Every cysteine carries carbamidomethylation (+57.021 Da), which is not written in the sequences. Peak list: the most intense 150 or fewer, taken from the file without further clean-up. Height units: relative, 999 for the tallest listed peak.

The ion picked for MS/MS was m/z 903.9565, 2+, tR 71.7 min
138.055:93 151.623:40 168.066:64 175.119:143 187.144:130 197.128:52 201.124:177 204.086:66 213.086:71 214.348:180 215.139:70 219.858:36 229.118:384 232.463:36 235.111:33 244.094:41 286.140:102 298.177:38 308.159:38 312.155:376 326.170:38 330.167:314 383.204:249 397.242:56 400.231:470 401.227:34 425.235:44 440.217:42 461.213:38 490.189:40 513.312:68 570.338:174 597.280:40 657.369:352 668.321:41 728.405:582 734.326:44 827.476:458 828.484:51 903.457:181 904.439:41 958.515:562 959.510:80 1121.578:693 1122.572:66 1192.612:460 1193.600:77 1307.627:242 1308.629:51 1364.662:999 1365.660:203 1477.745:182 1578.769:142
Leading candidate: VETIGDAYMVASGLPQR
Probability correct: 99%
Modifications: none | Theoretical neutral mass: 1805.8982 Da | Mass error: +0.1 ppm | Bond coverage: 13 of 16 | Observed mass: 1805.898 Da
Fragment annotation: y(13)+ at 1364.662; y(10)+ at 1121.578; y(7)+ at 728.405; y(9)+ at 958.515; y(3)+ at 400.231; y(11)+ at 1192.612; y(8)+ at 827.476; b(2)+ at 229.118; b(3)-H2O+ at 312.155; y(6)+ at 657.369; b(3)+ at 330.167; y(3)-NH3+ at 383.204; y(13)+ 13C at 1365.660; y(14)+ at 1477.745; a(2)+ at 201.124; y(5)+ at 570.338; y(1)+ at 175.119; int. TI-CO at 187.144; int. IGD at 286.140; y(9)+ 13C at 959.510; int. TI at 215.139; y(4)+ at 513.312; int. TI-H2O at 197.128; y(8)+ 13C at 828.484; b(4)-H2O+ at 425.235; int. GDA at 244.094; b(7)-H2O+ at 668.321

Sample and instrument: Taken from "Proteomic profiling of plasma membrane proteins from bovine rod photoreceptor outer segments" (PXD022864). Organisms in this study: Bos taurus and Mus musculus. Sample details: material: retina serial section; section number: 2. Digestion of the proteins employed trypsin. Measured on Q Exactive HF (HCD).